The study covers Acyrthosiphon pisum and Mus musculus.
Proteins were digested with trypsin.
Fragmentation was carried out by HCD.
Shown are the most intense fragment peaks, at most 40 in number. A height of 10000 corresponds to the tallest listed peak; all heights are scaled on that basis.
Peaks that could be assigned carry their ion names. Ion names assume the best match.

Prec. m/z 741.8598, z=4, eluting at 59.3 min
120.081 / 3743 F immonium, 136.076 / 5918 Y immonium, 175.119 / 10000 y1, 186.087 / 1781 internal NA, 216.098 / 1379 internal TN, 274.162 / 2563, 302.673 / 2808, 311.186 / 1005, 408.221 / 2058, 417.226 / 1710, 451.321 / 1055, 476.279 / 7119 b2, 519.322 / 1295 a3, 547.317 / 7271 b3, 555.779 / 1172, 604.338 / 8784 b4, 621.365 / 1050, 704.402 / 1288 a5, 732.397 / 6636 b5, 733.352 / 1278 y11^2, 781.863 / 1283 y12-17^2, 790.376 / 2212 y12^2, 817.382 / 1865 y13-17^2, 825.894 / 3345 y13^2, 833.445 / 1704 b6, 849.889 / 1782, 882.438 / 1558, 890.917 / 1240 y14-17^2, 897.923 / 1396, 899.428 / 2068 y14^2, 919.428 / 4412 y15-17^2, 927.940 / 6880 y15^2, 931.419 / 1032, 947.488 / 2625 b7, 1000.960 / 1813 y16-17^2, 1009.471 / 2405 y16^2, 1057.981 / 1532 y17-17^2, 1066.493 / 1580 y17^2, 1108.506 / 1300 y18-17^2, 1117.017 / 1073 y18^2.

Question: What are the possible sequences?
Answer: (+304.21)-GNAGQTNYGFANSTMERIC(+57.02)EQRR
Posterior probability: 0.99

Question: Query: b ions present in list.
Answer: b2, b3, b4, b5, b6 and b7.

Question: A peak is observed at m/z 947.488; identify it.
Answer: m/z 947.488 is assigned as b7, that is, the first 7 residues (GNAGQTN), charge 1+.

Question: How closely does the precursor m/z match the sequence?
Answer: The error is +1.7 ppm, given a calculated m/z of 741.8586.